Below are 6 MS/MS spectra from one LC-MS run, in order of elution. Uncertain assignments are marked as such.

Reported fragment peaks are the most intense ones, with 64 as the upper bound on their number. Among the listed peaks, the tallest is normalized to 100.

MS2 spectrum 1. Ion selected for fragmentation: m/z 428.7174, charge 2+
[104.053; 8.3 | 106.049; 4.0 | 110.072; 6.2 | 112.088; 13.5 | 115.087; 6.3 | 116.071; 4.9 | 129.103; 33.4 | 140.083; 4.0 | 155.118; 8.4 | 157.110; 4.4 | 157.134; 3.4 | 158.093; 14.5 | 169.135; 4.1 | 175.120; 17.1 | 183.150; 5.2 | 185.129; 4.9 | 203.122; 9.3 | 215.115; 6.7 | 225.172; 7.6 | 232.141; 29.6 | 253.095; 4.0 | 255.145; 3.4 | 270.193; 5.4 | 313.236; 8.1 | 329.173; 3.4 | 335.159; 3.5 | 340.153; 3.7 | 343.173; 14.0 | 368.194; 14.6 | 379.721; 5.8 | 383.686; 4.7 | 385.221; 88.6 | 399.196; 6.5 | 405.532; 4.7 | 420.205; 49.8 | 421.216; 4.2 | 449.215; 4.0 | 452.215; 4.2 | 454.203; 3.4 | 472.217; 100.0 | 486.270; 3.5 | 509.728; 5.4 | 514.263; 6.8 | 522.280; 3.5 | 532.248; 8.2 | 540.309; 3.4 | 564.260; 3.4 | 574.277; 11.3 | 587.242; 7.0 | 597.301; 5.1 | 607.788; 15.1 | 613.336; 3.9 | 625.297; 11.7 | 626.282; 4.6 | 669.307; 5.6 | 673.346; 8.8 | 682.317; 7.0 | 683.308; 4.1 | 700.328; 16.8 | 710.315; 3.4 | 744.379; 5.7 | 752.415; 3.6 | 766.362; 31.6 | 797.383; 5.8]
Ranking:
1. RLDEE(-h2o)GR (confidence 80%)
2. RIDEE(-h2o)GR (confidence 10%)
Mass alone cannot separate the I and L versions.
Annotated peaks (top candidate):
[104.053; 8.3 unknown | 106.049; 4.0 unknown | 110.072; 6.2 unknown | 112.088; 13.5 immonium R-17 | 115.087; 6.3 unknown | 116.071; 4.9 unknown | 129.103; 33.4 unknown | 140.083; 4.0 unknown | 155.118; 8.4 unknown | 157.110; 4.4 y1-18 | 157.134; 3.4 unknown | 158.093; 14.5 y1-17 | 169.135; 4.1 unknown | 175.120; 17.1 y1 | 183.150; 5.2 unknown | 185.129; 4.9 unknown | 203.122; 9.3 unknown | 215.115; 6.7 y2-17 | 225.172; 7.6 unknown | 232.141; 29.6 y2 | 253.095; 4.0 unknown | 255.145; 3.4 unknown | 270.193; 5.4 b2 | 313.236; 8.1 unknown | 329.173; 3.4 unknown | 335.159; 3.5 unknown | 340.153; 3.7 unknown | 343.173; 14.0 y3 | 368.194; 14.6 b3-17 | 379.721; 5.8 unknown | 383.686; 4.7 unknown | 385.221; 88.6 b3 | 399.196; 6.5 unknown | 405.532; 4.7 unknown | 420.205; 49.8 p-17^2+ | 421.216; 4.2 unknown | 449.215; 4.0 unknown | 452.215; 4.2 unknown | 454.203; 3.4 y4-18 | 472.217; 100.0 y4 | 486.270; 3.5 a4 | 509.728; 5.4 unknown | 514.263; 6.8 b4 | 522.280; 3.5 unknown | 532.248; 8.2 unknown | 540.309; 3.4 unknown | 564.260; 3.4 unknown | 574.277; 11.3 unknown | 587.242; 7.0 y5 | 597.301; 5.1 a5 | 607.788; 15.1 unknown | 613.336; 3.9 unknown | 625.297; 11.7 b5 | 626.282; 4.6 unknown | 669.307; 5.6 unknown | 673.346; 8.8 unknown | 682.317; 7.0 b6 | 683.308; 4.1 y6-17 | 700.328; 16.8 y6 | 710.315; 3.4 unknown | 744.379; 5.7 unknown | 752.415; 3.6 unknown | 766.362; 31.6 unknown | 797.383; 5.8 unknown]

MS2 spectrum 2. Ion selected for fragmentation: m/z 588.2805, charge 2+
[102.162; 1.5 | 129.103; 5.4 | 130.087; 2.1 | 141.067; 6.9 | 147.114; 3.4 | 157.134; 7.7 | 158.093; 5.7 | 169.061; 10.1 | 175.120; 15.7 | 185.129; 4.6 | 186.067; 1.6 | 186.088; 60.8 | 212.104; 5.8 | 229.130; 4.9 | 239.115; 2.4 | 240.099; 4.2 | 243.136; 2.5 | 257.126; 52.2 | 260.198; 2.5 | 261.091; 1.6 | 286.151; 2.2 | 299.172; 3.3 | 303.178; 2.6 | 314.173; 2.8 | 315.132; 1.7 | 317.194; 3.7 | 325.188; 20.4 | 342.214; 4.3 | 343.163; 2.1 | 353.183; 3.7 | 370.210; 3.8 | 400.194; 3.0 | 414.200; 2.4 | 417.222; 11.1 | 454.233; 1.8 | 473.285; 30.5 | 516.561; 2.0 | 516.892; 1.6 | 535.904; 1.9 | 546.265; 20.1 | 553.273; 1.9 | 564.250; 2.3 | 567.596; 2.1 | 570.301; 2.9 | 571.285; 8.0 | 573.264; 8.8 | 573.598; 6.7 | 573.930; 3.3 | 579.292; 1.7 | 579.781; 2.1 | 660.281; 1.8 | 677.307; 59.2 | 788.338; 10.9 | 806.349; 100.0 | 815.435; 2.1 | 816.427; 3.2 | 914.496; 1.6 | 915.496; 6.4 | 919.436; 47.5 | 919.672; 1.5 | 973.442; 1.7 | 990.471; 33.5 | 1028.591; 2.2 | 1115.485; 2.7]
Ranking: none found

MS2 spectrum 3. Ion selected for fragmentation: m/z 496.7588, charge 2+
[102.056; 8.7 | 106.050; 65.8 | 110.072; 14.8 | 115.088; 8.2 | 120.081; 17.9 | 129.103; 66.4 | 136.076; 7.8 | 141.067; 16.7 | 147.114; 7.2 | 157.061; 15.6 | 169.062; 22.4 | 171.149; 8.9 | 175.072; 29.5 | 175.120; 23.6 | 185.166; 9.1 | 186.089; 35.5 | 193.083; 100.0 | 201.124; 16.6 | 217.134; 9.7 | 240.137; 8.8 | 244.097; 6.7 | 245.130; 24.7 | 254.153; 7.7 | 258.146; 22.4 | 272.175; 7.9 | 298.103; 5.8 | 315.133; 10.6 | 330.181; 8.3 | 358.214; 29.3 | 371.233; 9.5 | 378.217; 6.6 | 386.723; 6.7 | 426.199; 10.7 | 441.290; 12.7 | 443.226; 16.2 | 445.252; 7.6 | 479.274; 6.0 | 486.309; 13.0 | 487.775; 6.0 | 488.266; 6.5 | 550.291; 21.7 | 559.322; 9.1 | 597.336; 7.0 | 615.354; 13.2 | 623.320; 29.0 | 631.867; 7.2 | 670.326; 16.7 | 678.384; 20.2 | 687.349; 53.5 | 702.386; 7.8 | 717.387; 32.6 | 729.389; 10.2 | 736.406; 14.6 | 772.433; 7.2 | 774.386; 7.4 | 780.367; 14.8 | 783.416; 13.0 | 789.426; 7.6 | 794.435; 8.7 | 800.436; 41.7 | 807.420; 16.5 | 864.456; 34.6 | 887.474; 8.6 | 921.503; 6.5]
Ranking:
1. ANEKPFLSS (confidence 99%)
Molecular formula: C44H69N11O15
Monoisotopic mass: 991.4975 Da
Share of listed intensity explained: 58%
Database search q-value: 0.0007
Order not fixed by the main ion series: A1-N2, P5-F6
Annotated peaks:
[102.056; 8.7 immonium E | 106.050; 65.8 y1 | 110.072; 14.8 unknown | 115.088; 8.2 unknown | 120.081; 17.9 immonium F | 129.103; 66.4 unknown | 136.076; 7.8 unknown | 141.067; 16.7 unknown | 147.114; 7.2 unknown | 157.061; 15.6 unknown | 169.062; 22.4 b2-17 | 171.149; 8.9 unknown | 175.072; 29.5 y2-18 | 175.120; 23.6 unknown | 185.166; 9.1 unknown | 186.089; 35.5 b2 | 193.083; 100.0 y2 | 201.124; 16.6 internal-LS | 217.134; 9.7 internal-PF-28 | 240.137; 8.8 internal-EK-18 | 244.097; 6.7 unknown | 245.130; 24.7 internal-PF | 254.153; 7.7 unknown | 258.146; 22.4 internal-EK | 272.175; 7.9 unknown | 298.103; 5.8 b3-17 | 315.133; 10.6 b3 | 330.181; 8.3 unknown | 358.214; 29.3 internal-PFL | 371.233; 9.5 unknown | 378.217; 6.6 unknown | 386.723; 6.7 unknown | 426.199; 10.7 b4-17 | 441.290; 12.7 unknown | 443.226; 16.2 b4 | 445.252; 7.6 unknown | 479.274; 6.0 unknown | 486.309; 13.0 internal-KPFL | 487.775; 6.0 unknown | 488.266; 6.5 unknown | 550.291; 21.7 y5 | 559.322; 9.1 unknown | 597.336; 7.0 unknown | 615.354; 13.2 unknown | 623.320; 29.0 unknown | 631.867; 7.2 unknown | 670.326; 16.7 b6-17 | 678.384; 20.2 y6 | 687.349; 53.5 b6 | 702.386; 7.8 unknown | 717.387; 32.6 unknown | 729.389; 10.2 unknown | 736.406; 14.6 unknown | 772.433; 7.2 a7 | 774.386; 7.4 unknown | 780.367; 14.8 unknown | 783.416; 13.0 b7-17 | 789.426; 7.6 y7-18 | 794.435; 8.7 unknown | 800.436; 41.7 b7 | 807.420; 16.5 y7 | 864.456; 34.6 unknown | 887.474; 8.6 b8 | 921.503; 6.5 unknown]

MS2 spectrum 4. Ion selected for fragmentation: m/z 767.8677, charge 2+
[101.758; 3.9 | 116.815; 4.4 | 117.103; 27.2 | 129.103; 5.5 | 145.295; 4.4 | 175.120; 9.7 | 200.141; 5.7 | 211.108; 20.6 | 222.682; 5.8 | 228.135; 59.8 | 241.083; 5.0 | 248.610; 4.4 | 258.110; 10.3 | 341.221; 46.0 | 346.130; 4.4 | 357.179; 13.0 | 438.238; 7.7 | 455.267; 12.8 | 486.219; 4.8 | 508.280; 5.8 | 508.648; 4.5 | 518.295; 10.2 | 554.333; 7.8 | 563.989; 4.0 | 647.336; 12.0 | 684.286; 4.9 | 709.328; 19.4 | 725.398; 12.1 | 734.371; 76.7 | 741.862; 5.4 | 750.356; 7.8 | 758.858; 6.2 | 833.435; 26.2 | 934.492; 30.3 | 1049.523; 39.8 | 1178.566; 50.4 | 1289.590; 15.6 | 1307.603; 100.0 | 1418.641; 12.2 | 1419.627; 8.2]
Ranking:
1. VQEEDTVSEE(me)SLR (confidence 85%)
2. another sequence or form (confidence 15%)
Molecular formula: C62H103N17O28
Monoisotopic mass: 1533.7158 Da
Share of listed intensity explained: 74%
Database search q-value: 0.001
Order not fixed by the main ion series: V1-Q2, E10-L12
Annotated peaks:
[101.758; 3.9 unknown | 116.815; 4.4 unknown | 117.103; 27.2 unknown | 129.103; 5.5 unknown | 145.295; 4.4 unknown | 175.120; 9.7 y1 | 200.141; 5.7 a2 | 211.108; 20.6 b2-17 | 222.682; 5.8 unknown | 228.135; 59.8 b2 | 241.083; 5.0 unknown | 248.610; 4.4 unknown | 258.110; 10.3 internal-QE | 341.221; 46.0 unknown | 346.130; 4.4 unknown | 357.179; 13.0 b3 | 438.238; 7.7 unknown | 455.267; 12.8 unknown | 486.219; 4.8 b4 | 508.280; 5.8 unknown | 508.648; 4.5 unknown | 518.295; 10.2 y4 | 554.333; 7.8 unknown | 563.989; 4.0 unknown | 647.336; 12.0 y5 | 684.286; 4.9 b6-18 | 709.328; 19.4 y12-18^2+ | 725.398; 12.1 unknown | 734.371; 76.7 y6 | 741.862; 5.4 unknown | 750.356; 7.8 unknown | 758.858; 6.2 p-18^2+ | 833.435; 26.2 y7 | 934.492; 30.3 y8 | 1049.523; 39.8 y9 | 1178.566; 50.4 y10 | 1289.590; 15.6 y11-18 | 1307.603; 100.0 y11 | 1418.641; 12.2 y12-17 | 1419.627; 8.2 unknown]

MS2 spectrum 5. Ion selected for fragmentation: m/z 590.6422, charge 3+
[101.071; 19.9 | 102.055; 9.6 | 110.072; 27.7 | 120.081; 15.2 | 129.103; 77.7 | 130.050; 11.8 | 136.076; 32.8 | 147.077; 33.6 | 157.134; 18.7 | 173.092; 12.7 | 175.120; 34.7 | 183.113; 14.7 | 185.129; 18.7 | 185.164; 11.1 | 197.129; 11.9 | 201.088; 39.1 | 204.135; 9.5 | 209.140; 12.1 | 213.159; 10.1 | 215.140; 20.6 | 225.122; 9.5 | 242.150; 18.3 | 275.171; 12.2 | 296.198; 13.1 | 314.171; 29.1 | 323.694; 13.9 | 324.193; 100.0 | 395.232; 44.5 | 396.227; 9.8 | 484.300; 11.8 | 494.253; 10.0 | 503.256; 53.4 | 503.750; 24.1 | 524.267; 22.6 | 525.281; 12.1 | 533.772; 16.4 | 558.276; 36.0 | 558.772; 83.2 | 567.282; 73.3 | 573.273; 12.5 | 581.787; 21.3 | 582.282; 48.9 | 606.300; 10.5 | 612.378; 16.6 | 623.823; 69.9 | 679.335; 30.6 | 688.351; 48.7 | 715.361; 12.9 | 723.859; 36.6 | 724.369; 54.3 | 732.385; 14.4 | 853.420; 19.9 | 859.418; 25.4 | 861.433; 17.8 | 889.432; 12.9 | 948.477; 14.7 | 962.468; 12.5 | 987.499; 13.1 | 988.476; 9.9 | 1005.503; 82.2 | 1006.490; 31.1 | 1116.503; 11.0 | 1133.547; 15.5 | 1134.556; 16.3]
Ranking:
1. (pyro)-EVLAEIQGSEVRSDKQ (confidence 75%)
2. another sequence or form (confidence 25%)
Annotated peaks:
[101.071; 19.9 immonium Q | 102.055; 9.6 immonium E | 110.072; 27.7 unknown | 120.081; 15.2 unknown | 129.103; 77.7 unknown | 130.050; 11.8 y1-17 | 136.076; 32.8 unknown | 147.077; 33.6 y1 | 157.134; 18.7 internal-LA-28 | 173.092; 12.7 internal-AE-28 | 175.120; 34.7 unknown | 183.113; 14.7 a2 | 185.129; 18.7 internal-LA | 185.164; 11.1 internal-VL-28 | 197.129; 11.9 unknown | 201.088; 39.1 internal-AE | 204.135; 9.5 unknown | 209.140; 12.1 unknown | 213.159; 10.1 internal-VL | 215.140; 20.6 unknown | 225.122; 9.5 unknown | 242.150; 18.3 internal-IQ | 275.171; 12.2 y2 | 296.198; 13.1 a3 | 314.171; 29.1 internal-LAE | 323.694; 13.9 unknown | 324.193; 100.0 b3 | 395.232; 44.5 b4 | 396.227; 9.8 unknown | 484.300; 11.8 unknown | 494.253; 10.0 y9-18^2+ | 503.256; 53.4 y9^2+ | 503.750; 24.1 unknown | 524.267; 22.6 b5 | 525.281; 12.1 unknown | 533.772; 16.4 unknown | 558.276; 36.0 y10-18^2+ | 558.772; 83.2 y10-17^2+ | 567.282; 73.3 y10^2+ | 573.273; 12.5 unknown | 581.787; 21.3 unknown | 582.282; 48.9 unknown | 606.300; 10.5 unknown | 612.378; 16.6 unknown | 623.823; 69.9 y11^2+ | 679.335; 30.6 y12-18^2+ | 688.351; 48.7 y12^2+ | 715.361; 12.9 y6-17 | 723.859; 36.6 y13^2+ | 724.369; 54.3 unknown | 732.385; 14.4 y6 | 853.420; 19.9 unknown | 859.418; 25.4 unknown | 861.433; 17.8 y7 | 889.432; 12.9 unknown | 948.477; 14.7 y8 | 962.468; 12.5 unknown | 987.499; 13.1 y9-18 | 988.476; 9.9 y9-17 | 1005.503; 82.2 y9 | 1006.490; 31.1 unknown | 1116.503; 11.0 unknown | 1133.547; 15.5 y10 | 1134.556; 16.3 y10 isotope]

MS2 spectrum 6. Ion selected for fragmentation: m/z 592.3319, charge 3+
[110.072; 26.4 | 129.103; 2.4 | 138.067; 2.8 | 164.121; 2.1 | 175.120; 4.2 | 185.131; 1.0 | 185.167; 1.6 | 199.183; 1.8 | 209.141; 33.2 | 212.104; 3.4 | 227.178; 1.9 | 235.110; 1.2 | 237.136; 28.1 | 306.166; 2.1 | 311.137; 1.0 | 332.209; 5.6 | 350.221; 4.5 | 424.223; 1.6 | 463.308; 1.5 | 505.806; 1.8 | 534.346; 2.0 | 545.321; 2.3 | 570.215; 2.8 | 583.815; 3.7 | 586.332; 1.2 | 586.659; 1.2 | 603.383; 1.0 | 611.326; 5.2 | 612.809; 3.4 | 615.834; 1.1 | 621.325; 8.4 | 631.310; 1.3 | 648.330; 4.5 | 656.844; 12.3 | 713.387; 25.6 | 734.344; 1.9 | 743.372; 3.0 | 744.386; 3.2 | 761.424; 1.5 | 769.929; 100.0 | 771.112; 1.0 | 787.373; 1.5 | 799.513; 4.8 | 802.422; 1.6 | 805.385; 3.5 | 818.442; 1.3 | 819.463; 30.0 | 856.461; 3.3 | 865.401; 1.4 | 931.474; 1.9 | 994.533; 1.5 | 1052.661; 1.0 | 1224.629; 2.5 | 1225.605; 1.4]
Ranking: unassigned

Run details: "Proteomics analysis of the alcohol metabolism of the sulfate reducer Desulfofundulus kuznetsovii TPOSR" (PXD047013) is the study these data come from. Biological source: Desulfofundulus sp. TPOSR. Conditions of this sample: strain: TPOSR (DSM 110707); genome: GCF_011393055.1; material: cells; treatment: lactate (20 mM) as electron donor; time: mid-exponential phase. Protein digestion was performed with trypsin. Tandem mass spectra were obtained on Orbitrap Exploris 480 by means of HCD fragmentation.